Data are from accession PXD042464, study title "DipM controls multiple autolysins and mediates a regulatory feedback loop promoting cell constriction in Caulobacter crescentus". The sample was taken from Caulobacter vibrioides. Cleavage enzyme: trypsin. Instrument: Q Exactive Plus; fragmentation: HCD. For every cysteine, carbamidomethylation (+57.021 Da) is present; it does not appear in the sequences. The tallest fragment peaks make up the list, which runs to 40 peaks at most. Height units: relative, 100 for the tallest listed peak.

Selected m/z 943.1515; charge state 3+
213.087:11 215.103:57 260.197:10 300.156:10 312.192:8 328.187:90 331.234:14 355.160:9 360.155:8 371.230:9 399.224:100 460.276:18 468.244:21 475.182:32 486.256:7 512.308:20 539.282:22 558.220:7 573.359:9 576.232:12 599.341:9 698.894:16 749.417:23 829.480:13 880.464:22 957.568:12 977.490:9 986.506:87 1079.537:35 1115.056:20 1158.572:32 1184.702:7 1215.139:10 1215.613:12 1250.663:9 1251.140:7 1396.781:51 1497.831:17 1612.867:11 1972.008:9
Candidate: DVIALSAGEPDFDTPDNIKNAAIEAIK
Certainty: secure
Formula: C124H199N31O44 | Calculated mass: 2826.4287 Da | Error: +1.4 ppm | Explained intensity: 86% | Protein: Aminotransferase (CCNA_01603, A0A0H3C8I0) | Order taken from the database: D1-V2, G8-E9, P10-D11, P15-D16, N17-I18, N20-A22, I26-K27
Peak annotations: 213.087 -> internal PD | 215.103 -> b2 | 260.197 -> y2 | 328.187 -> b3 | 331.234 -> y3 | 355.160 -> internal AGEP | 360.155 -> internal PDF | 371.230 -> a4 | 399.224 -> b4 | 460.276 -> y4 | 475.182 -> internal PDFD | 512.308 -> b5 | 573.359 -> y5 | 576.232 -> internal PDFDT | 599.341 -> b6 | 698.894 -> y13 2+ | 749.417 -> y14 2+ | 829.480 -> y8 | 880.464 -> y16 2+ | 957.568 -> y9 | 986.506 -> y18 2+ | 1079.537 -> y20 2+ | 1115.056 -> y21 2+ | 1158.572 -> y22 2+ | 1184.702 -> y11 | 1396.781 -> y13 | 1497.831 -> y14 | 1612.867 -> y15 | 1972.008 -> y18